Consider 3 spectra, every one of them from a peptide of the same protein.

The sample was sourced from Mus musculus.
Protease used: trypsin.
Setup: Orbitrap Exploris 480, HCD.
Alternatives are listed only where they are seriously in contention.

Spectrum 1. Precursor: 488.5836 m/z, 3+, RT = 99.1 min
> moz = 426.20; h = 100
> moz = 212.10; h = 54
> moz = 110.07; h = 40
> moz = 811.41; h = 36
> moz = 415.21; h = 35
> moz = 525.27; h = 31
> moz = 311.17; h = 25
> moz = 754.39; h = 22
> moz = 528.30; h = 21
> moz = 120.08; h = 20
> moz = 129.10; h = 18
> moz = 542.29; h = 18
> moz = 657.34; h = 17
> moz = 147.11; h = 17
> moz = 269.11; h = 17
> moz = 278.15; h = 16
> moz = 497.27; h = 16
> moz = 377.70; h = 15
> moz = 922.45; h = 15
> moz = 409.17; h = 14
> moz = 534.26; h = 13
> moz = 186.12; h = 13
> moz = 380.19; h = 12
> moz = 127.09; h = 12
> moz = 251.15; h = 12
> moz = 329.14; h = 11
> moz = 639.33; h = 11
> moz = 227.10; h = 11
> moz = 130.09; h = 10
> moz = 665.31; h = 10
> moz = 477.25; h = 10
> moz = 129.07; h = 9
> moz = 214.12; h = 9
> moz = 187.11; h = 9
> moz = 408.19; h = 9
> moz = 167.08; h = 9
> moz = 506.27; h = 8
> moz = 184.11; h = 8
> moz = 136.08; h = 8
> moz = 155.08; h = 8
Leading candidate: PNVDVQGPELHMK [99%]
Peak identities: y1 at 147.11, y2 at 278.15, y3 at 415.21, y4 at 528.30, y5 at 657.34, y6 at 754.39, y6++ at 377.70, y7 at 811.41, b2 at 212.10, b3 at 311.17, b4 at 426.20, b5 at 525.27, y1-H2O at 129.10, y1-NH3 at 130.09, y5-H2O at 639.33, y8-NH3 at 922.45, b4-H2O at 408.19, b4-NH3 at 409.17, a2 at 184.11, a5 at 497.27, int. GP-CO at 127.09, int. GP at 155.08, int. NV-CO at 186.12, int. NV at 214.12, int. PE at 227.10, int. LH at 251.15, int. HM at 269.11, int. NVD at 329.14, int. ELH at 380.19, int. PELH at 477.25, immonium H at 110.07

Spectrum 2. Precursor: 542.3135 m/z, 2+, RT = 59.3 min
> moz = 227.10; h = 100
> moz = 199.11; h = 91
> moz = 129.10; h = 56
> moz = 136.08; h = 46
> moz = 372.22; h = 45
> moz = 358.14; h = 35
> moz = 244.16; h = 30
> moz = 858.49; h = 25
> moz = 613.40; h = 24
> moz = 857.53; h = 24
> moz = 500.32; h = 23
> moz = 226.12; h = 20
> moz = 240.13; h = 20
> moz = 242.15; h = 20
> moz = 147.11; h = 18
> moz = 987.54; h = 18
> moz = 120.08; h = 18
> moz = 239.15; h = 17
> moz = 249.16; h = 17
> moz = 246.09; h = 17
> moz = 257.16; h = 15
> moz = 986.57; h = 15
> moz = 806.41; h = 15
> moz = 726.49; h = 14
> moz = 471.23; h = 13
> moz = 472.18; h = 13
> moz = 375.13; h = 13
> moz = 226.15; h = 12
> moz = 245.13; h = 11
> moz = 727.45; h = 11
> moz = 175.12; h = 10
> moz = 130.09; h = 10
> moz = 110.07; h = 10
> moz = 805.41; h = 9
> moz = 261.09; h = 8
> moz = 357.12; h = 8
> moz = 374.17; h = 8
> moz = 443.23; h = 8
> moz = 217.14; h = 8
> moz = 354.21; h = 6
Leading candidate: PEMIIQKPK [99%]
Peak identities: y1 at 147.11, y2 at 244.16, y4 at 500.32, y5 at 613.40, y6 at 726.49, y7 at 857.53, y8 at 986.57, b2 at 227.10, b3 at 358.14, b4 at 471.23, y1-H2O at 129.10, y1-NH3 at 130.09, y2-H2O at 226.15, y4-NH3++ at 242.15, a2 at 199.11, a4 at 443.23, int. MI-CO at 217.14, int. MI at 245.13, int. QK at 257.16, int. EM at 261.09, int. EMI at 374.17

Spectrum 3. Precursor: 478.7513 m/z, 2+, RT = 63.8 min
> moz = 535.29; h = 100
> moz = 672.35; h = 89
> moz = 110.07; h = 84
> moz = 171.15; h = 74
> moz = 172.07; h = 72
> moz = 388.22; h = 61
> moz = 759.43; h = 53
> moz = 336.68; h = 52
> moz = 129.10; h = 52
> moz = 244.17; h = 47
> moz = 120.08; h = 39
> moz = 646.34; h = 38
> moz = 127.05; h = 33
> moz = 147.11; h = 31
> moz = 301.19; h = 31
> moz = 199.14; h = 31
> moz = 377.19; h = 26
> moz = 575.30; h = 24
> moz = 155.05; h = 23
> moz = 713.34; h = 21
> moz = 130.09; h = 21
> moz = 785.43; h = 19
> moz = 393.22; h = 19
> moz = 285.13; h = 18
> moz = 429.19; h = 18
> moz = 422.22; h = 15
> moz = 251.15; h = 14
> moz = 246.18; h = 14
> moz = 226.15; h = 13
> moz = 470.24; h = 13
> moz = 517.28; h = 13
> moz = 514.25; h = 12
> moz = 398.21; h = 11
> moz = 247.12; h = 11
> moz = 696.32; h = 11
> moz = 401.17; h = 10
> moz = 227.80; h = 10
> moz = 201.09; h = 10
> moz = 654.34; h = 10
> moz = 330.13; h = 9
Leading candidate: GNLHFSGPK [99%]
Peak identities: y1 at 147.11, y2 at 244.17, y3 at 301.19, y4 at 388.22, y5 at 535.29, y6 at 672.35, y6++ at 336.68, y7 at 785.43, y7++ at 393.22, b2 at 172.07, b4 at 422.22, b7 at 713.34, y1-H2O at 129.10, y1-NH3 at 130.09, y2-H2O at 226.15, y5-H2O at 517.28, y6-H2O at 654.34, b2-NH3 at 155.05, b7-NH3 at 696.32, prec-NH3++ at 470.24, int. LH at 251.15, int. HF at 285.13, int. HFSG at 429.19, immonium H at 110.07, immonium F at 120.08

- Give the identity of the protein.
  AHNAK nucleoprotein (Ahnak, E9Q616).